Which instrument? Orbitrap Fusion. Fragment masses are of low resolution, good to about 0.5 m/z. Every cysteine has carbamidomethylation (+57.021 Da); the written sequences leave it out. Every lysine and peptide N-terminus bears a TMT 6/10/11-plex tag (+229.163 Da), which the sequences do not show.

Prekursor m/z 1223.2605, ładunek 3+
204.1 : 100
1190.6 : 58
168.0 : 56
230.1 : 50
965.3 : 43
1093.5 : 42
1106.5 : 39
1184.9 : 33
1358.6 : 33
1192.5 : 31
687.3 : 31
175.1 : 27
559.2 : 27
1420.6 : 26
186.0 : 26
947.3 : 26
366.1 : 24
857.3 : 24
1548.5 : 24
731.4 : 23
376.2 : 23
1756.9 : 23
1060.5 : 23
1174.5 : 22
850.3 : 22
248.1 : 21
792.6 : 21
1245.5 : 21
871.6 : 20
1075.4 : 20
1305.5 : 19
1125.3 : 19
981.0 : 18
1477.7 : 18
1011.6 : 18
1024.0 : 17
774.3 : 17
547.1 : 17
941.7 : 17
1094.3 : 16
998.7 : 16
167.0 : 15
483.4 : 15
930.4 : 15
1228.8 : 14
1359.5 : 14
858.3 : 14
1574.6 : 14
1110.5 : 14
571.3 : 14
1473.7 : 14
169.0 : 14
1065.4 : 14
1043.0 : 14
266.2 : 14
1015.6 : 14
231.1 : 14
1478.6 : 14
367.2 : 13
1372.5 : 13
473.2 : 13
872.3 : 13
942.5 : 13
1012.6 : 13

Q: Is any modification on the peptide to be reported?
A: Yes. What should be reported: phosphorylation on S16.

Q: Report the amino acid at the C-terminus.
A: Residue: arginine (R).

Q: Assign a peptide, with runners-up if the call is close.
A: SLEQYDQVLDGAHGAS(ph)LTDLANLSEGVSLAER, probability 85% or SLEQYDQVLDGAHGASLT(ph)DLANLSEGVSLAER, probability 10%
The site of the modification is ambiguous.

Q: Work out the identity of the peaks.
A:
175.1,y1+
366.1,y7++
483.4,b6++
547.1,b7++
559.2,b3+
687.3,b4+
731.4,y7+
850.3,b5+
872.3,b14++
930.4,y9-NH3+
947.3,y9+ or b6-H2O+
965.3,b6+
998.7,b17-H3PO4++
1011.6,y20-H3PO4++
1060.5,y10+ or y20++
1075.4,b7-H2O+ or y22-H3PO4++
1093.5,b7+
1094.3,b7+ isotope
1106.5,b19-H3PO4++
1174.5,y11+
1190.6,prec-H3PO4+++
1192.5,b8+
1245.5,y12+
1305.5,b9+
1358.6,y13+
1359.5,y13+ isotope
1420.6,b10+
1473.7,y14+
1477.7,b11+
1478.6,b11+ isotope
1548.5,b12+
1574.6,y15+
1756.9,y17-H3PO4+

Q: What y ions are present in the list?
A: y1, y7, y11, y12, y13, y14 and y15.